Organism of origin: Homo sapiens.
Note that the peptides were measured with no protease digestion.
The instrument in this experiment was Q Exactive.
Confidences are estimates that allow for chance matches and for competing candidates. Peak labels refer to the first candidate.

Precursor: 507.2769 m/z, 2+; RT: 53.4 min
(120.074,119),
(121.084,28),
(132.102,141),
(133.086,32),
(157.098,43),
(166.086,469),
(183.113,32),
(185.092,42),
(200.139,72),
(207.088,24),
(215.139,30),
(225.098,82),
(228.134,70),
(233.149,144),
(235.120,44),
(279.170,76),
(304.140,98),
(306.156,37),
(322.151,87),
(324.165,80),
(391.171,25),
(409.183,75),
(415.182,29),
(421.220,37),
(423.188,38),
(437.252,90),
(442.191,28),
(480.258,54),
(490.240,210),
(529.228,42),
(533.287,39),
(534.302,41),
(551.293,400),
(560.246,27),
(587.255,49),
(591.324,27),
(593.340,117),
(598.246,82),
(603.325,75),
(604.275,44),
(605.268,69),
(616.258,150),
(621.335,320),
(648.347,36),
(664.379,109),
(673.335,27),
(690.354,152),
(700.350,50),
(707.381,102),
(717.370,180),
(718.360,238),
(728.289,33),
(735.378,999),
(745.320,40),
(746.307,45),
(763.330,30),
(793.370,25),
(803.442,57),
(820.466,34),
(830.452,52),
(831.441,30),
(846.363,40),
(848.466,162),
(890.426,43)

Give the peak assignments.
166.086 y1 +F, 279.170 y2 +I, 185.092 b2 +SP, 322.151 b3 +H, 409.183 b4 +S, 621.335 b6 +VI, 735.378 b7 +N, 848.466 b8 +I, 304.140 b3-H2O, 391.171 b4-H2O, 490.240 b5-H2O, 603.325 b6-H2O, 717.370 b7-H2O, 830.452 b8-H2O, 831.441 b8-NH3, 157.098 a2, 593.340 a6, 707.381 a7, 820.466 a8, 200.139 int. IN-CO, 207.088 int. HS-H2O, 225.098 int. HS, 228.134 int. IN, 235.120 int. PH, 306.156 int. HSV-H2O, 324.165 int. HSV, 421.220 int. PHSV, 437.252 int. HSVI, 534.302 int. PHSVI, 648.347 int. PHSVIN

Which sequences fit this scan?
1) SPHSVINIF - 99%

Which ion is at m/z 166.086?
m/z 166.086 = y1; the last residue (F), charge 1+.

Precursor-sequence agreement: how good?
Calc. m/z 507.2744, error +5.0 ppm.

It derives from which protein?
Centrosome-associated protein 350 (CEP350, Q5VT06), residues 1061 to 1069.